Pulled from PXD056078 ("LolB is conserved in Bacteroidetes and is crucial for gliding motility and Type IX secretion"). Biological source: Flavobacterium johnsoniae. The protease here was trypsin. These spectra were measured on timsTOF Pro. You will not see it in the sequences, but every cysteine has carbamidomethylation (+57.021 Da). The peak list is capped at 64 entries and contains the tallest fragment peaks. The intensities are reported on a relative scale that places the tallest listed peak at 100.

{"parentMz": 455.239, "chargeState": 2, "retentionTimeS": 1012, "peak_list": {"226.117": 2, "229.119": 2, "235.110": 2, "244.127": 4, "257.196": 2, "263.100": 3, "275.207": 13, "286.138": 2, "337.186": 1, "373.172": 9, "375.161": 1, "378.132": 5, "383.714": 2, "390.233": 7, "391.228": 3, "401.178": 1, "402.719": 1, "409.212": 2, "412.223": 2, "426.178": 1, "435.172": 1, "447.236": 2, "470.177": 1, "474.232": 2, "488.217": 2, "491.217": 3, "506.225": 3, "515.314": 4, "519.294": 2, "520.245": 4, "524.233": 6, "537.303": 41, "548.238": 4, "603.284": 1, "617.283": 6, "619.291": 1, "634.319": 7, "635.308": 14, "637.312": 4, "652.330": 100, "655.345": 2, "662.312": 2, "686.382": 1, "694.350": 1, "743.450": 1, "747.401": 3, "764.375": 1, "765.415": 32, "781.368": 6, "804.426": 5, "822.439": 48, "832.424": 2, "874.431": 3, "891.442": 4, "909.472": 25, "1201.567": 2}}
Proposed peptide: SGLDFDKK [0.99]
Monoisotopic mass: 908.4603 Da
Share of listed intensity explained: 81%
Bonds covered: 6 of 7
Peak identities:
229.119 int(LD)
244.127 int(DK)
257.196 y2-H2O
275.207 y2
286.138 int(GLD)
373.172 b4
378.132 int(DFD)
390.233 y3
402.719 y7-H2O(2+)
491.217 int(LDFD)
506.225 int(DFDK)
519.294 y4-H2O
520.245 b5
537.303 y4
634.319 y5-H2O
635.308 y5-NH3
652.330 y5
747.401 y6-H2O
765.415 y6
804.426 y7-H2O
822.439 y7
909.472 p